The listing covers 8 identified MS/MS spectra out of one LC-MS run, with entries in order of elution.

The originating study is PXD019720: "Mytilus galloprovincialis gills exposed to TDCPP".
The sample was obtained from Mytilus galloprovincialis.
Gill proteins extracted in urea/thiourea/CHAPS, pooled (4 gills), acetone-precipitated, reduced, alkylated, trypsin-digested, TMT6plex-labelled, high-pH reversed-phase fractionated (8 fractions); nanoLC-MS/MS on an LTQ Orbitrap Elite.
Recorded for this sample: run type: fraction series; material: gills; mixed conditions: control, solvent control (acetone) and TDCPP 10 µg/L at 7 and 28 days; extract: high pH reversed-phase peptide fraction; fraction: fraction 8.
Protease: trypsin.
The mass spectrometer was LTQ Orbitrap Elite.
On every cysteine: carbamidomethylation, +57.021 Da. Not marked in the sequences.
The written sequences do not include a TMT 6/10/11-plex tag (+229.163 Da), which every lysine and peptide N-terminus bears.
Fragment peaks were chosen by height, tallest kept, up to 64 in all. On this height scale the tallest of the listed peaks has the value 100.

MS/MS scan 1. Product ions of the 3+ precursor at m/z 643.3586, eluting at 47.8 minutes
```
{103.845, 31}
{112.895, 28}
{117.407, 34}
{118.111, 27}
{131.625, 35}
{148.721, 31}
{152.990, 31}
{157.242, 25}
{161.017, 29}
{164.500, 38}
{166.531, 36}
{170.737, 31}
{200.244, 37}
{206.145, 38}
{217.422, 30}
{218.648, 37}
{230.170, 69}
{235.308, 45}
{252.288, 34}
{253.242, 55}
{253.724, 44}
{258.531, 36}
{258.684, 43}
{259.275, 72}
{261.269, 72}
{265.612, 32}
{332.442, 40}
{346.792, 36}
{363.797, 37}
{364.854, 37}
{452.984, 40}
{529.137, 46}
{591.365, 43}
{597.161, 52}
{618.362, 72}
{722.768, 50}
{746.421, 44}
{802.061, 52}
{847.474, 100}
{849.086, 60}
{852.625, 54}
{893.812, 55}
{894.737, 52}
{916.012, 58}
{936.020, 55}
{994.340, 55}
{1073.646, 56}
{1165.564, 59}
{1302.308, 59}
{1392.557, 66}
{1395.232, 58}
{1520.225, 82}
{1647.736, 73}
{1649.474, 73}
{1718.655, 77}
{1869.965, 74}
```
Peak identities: {"y3 +TNK": 591.365, "b4": 618.362, "b5 +Q": 746.421, "b6 +T": 847.474, "tag ion": 230.170}
Leading candidate: LSTSQTPHQQTNK
Probability: 90%
Could also be: none found
Elemental formula: C76[13C]8H140N22[15N]2O27
Precursor error: +0.6 ppm
Protein: carnitine O-palmitoyltransferase (MGAL_10B002135, A0A8B6HC72)
Residues: 711-723
Residues the ladder does not order: L1-S4, P7-Q10, T11-K13

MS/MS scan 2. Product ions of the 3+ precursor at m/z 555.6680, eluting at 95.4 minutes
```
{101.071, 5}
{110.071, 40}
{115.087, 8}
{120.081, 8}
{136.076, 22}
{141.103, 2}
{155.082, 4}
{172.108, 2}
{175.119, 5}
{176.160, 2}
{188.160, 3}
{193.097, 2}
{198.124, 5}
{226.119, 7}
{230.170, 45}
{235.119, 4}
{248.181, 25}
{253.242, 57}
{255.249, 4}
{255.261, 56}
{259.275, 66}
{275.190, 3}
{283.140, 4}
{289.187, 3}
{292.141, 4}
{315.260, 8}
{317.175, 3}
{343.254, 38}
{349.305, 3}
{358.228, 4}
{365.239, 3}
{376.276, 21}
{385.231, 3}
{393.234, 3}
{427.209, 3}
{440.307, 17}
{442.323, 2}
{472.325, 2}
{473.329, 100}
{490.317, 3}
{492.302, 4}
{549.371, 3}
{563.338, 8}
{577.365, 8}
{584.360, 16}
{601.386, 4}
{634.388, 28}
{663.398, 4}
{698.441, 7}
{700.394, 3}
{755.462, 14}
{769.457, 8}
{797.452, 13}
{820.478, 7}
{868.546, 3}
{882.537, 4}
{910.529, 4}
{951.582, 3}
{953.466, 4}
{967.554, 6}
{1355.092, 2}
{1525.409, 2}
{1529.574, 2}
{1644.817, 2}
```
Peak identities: {"y1 +K": 376.276, "y2 +P": 473.329, "y3 +Q": 601.386, "y4 +P": 698.441, "y5 +G": 755.462, "y6 +L": 868.546, "b1 +L": 343.254, "b2 +P": 440.307, "b3 +H": 577.365, "b3++": 289.187, "b4 +G": 634.388, "b5 +Y": 797.452, "b6 +L": 910.529, "b7 +G": 967.554, "y3-NH3": 584.360, "a1": 315.260, "a3": 549.371, "a5": 769.457, "a6": 882.537, "internal GP": 155.082, "internal PQ-CO": 198.124, "internal PQ": 226.119, "internal PH": 235.119, "internal GPQ": 283.140, "internal PHG": 292.141, "imm. Q": 101.071, "imm. H": 110.071, "imm. Y": 136.076, "tag ion": 230.170}
Leading candidate: LPHGYLGPQPK
Probability: 99%
Could also be: none found
Elemental formula: C73[13C]8H127N17[15N]2O18
Precursor error: +0.4 ppm
Protein: Transglutaminase-like domain-containing protein (MGAL_10B086807, A0A8B6H439)
Residues: 1091-1101
Residues the ladder does not order: none

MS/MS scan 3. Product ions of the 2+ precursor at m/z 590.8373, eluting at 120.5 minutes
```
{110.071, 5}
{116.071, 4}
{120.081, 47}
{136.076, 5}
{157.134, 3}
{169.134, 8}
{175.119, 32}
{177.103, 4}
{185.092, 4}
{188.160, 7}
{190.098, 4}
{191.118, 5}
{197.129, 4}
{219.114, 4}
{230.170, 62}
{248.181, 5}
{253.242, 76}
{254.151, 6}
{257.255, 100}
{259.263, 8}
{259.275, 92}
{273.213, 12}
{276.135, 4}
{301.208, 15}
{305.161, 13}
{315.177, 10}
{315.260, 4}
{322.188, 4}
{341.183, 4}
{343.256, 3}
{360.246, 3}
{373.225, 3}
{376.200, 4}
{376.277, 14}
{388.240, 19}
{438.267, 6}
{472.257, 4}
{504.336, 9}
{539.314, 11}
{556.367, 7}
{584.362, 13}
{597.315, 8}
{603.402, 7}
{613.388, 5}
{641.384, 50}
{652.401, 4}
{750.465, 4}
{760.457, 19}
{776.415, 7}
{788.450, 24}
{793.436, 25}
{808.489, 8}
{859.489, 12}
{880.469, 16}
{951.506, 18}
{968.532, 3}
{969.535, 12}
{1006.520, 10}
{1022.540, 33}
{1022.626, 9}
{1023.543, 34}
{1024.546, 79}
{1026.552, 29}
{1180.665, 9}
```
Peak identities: {"y1 +R": 175.119, "y2 +F": 322.188, "y5 +GFA": 597.315, "y7 +PV": 793.436, "y8 +S": 880.469, "b1 +A": 301.208, "b2 +S": 388.240, "b4 +PV": 584.362, "b5 +G": 641.384, "b6 +F": 788.450, "b7 +A": 859.489, "y2-NH3": 305.161, "y3-NH3": 376.200, "y7-NH3": 776.415, "a1": 273.213, "a2": 360.246, "a4": 556.367, "a5": 613.388, "a6": 760.457, "prec": 1180.665, "internal PVG": 254.151, "internal GFA": 276.135, "internal SPVG": 341.183, "internal PVGFA": 472.257, "imm. F": 120.081, "tag ion": 230.170}
Leading candidate: ASPVGFAFR
Probability: 99%
Could also be: none found
Elemental formula: C53[13C]4H86N13[15N]O13
Precursor error: -0.2 ppm
Protein: Heparan sulfate proteoglycan 2 (Perlecan) (MGAL_10B082162, A0A8B6H9R0)
Residues: 179-187
Residues the ladder does not order: P3-V4
Another precursor seems to contribute: AHTIVGITFVQK (3+), giving y1 376.277, b2 438.267, y2 504.336, b3 539.314, y3 603.402, b4 652.401, b6 808.489, b8 1022.626

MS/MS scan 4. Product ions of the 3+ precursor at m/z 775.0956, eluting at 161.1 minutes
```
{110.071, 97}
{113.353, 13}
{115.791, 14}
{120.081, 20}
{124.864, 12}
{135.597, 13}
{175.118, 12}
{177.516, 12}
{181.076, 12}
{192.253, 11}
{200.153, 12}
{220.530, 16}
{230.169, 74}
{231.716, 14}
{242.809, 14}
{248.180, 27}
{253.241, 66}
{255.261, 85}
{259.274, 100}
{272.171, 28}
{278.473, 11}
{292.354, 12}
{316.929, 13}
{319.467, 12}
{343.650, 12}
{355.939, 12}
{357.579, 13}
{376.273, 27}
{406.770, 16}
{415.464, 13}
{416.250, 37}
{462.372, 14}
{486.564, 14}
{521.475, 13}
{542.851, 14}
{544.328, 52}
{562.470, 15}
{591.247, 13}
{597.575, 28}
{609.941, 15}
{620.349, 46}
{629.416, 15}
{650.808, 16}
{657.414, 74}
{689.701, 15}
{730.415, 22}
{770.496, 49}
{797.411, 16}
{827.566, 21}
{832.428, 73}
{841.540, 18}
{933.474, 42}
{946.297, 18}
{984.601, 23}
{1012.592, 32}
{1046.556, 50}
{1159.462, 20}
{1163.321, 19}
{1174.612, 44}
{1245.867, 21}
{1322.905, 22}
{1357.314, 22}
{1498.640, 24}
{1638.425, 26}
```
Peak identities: {"y1 +R": 175.118, "y5": 620.349, "y7 +PD": 832.428, "y8 +T": 933.474, "y9 +I": 1046.556, "y10 +Q": 1174.612, "b3 +SIN": 544.328, "b4 +L": 657.414, "b5 +L": 770.496, "b6 +A": 841.540, "b8 +GN": 1012.592, "a4": 629.416, "a8": 984.601, "imm. H": 110.071, "imm. F": 120.081, "tag ion": 230.169}
Leading candidate: SINLLAGNHQITPDQIFGR
Probability: 99%
Could also be: none found
Elemental formula: C100[13C]4H168N29[15N]O30
Precursor error: +0.1 ppm
Protein: Apple domain-containing protein (MGAL_10B049696, A0A8B6CCQ6)
Residues: 307-325
Residues the ladder does not order: S1-N3, G7-N8, P13-D14, Q15-G18

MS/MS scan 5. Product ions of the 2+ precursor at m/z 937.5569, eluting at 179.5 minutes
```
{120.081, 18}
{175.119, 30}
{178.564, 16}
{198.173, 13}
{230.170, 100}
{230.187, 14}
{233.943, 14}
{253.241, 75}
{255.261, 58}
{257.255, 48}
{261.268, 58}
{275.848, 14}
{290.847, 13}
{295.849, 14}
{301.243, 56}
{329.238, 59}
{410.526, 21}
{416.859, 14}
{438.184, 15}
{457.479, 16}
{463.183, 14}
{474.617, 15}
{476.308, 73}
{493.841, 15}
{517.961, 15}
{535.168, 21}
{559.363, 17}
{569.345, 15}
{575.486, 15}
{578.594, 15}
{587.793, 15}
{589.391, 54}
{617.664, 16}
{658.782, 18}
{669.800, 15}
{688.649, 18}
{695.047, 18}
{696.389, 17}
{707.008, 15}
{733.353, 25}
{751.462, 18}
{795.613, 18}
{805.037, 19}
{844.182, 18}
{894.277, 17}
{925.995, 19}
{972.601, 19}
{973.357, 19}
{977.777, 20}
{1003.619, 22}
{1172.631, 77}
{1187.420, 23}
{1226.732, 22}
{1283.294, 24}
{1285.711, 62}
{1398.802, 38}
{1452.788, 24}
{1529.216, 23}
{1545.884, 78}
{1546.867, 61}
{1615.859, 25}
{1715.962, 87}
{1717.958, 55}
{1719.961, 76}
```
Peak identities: {"y1 +R": 175.119, "y14": 1172.631, "y15 +I": 1285.711, "y16 +I": 1398.802, "y17 +F": 1545.884, "b1 +V": 329.238, "b2 +F": 476.308, "b3 +I": 589.391, "b8": 972.601, "a1": 301.243, "imm. F": 120.081, "tag ion": 230.170}
Leading candidate: VFIIGGGVAGLSAVGTAR
Probability: 90%
Could also be: none found
Elemental formula: C82[13C]4H145N22[15N]O23
Precursor error: +0.2 ppm
Protein: NAD(P) transhydrogenase, mitochondrial (MGAL_10B079845, A0A8B6HSX3)
Residues: 219-236
Residues the ladder does not order: G5-V8, A9-A17

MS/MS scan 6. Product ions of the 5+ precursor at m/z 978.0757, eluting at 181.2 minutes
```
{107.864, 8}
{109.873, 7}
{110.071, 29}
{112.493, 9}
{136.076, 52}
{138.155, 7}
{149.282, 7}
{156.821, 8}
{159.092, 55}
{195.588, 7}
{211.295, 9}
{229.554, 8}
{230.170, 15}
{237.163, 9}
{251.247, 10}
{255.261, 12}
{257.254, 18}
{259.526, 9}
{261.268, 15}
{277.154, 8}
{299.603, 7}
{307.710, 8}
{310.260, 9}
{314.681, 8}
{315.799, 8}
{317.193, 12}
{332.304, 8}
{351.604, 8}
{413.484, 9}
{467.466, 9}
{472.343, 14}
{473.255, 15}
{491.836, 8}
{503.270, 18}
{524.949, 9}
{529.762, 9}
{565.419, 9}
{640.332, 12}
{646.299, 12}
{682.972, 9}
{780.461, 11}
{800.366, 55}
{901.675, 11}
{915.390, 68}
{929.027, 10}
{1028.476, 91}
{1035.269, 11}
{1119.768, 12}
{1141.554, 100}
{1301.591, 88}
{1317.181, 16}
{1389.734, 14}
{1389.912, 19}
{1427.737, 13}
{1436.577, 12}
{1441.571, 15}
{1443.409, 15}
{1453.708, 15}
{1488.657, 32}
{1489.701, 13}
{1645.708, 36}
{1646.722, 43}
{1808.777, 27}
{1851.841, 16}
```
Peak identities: {"y3 +AAR": 317.193, "y4 +W": 503.270, "y5 +H": 640.332, "y6 +C": 800.366, "y7 +D": 915.390, "y8 +I": 1028.476, "y9 +L": 1141.554, "y10 +C": 1301.591, "y13 +GTW": 1645.708, "y14 +Y": 1808.777, "b3 +GAD": 473.255, "internal YI": 277.154, "imm. H": 110.071, "imm. Y": 136.076, "imm. W": 159.092, "tag ion": 230.170, "y13 M+1": 1646.722}
Leading candidate: GADYKPGQSFTPGTNQHSWNAVYIYGTWCLIDCHWAAR
Probability: 90%
Could also be: none found
Elemental formula: C216[13C]8H319N57[15N]2O61S2
Precursor error: +2.0 ppm
Protein: Transglutaminase-like domain-containing protein (MGAL_10B086807, A0A8B6H439)
Residues: 751-788
Residues the ladder does not order: G1-D3, Y4-I24, G26-W28, A36-R38

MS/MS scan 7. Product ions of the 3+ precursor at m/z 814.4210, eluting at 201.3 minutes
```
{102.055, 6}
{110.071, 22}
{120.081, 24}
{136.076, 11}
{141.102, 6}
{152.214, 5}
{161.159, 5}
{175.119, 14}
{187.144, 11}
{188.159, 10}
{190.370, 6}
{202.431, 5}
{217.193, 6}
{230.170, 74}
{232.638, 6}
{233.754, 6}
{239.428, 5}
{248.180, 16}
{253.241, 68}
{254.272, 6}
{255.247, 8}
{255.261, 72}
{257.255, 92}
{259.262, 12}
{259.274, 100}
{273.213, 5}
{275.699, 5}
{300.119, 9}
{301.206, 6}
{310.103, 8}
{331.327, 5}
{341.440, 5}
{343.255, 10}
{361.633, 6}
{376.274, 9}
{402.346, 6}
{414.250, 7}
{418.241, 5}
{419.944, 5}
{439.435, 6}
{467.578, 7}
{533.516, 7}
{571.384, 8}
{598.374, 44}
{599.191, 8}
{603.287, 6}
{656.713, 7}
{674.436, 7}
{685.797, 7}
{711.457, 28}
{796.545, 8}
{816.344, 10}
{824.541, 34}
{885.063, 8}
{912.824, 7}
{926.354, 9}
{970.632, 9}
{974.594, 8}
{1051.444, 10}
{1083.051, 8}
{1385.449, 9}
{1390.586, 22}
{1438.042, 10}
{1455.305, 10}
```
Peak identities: {"y1 +R": 175.119, "y6": 816.344, "y11": 1390.586, "b1 +A": 301.206, "b4 +PSI": 598.374, "b5 +L": 711.457, "b6 +L": 824.541, "a1": 273.213, "a6": 796.545, "imm. F": 120.081, "imm. Y": 136.076, "tag ion": 230.170}
Leading candidate: APSILLLNPDQSFNCFGYR
Probability: 90%
Could also be: none found
Elemental formula: C108[13C]4H170N27[15N]O31S
Precursor error: -0.0 ppm
Residues the ladder does not order: P2-I4, L7-N8, P9-F13, N14-Y18

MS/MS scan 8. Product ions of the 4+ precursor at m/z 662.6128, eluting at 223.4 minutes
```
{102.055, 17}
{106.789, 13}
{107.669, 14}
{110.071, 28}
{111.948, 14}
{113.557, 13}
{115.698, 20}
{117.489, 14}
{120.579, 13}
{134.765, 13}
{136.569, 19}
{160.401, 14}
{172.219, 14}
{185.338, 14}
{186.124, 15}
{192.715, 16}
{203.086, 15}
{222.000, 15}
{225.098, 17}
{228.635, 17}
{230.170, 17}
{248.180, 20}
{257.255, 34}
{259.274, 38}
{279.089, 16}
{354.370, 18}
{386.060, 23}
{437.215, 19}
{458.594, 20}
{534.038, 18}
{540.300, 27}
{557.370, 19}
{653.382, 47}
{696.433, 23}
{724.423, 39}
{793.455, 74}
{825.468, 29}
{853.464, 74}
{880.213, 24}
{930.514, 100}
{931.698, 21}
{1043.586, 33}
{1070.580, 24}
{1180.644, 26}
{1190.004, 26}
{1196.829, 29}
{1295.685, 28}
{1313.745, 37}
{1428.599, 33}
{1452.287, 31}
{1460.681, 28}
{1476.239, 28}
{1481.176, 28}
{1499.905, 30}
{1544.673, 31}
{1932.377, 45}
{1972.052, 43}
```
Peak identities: {"y7": 793.455, "y8 +H": 930.514, "y11 +DHL": 1295.685, "b2 +FY": 540.300, "b3 +L": 653.382, "b4 +A": 724.423, "b5 +E": 853.464, "a5": 825.468, "internal ALDH": 437.215, "imm. E": 102.055, "imm. H": 110.071, "tag ion": 230.170}
Leading candidate: FYLAELAMALDHLHSVGIVYR
Probability: 90%
Could also be: none found
Elemental formula: C121[13C]4H192N29[15N]O31S
Precursor error: +1.0 ppm
Protein: Ribosomal protein S6 kinase (MGAL_10B027742, A0A8B6C8G8)
Residues: 163-183
Residues the ladder does not order: F1-Y2, L6-L10, D11-L13, S15-R21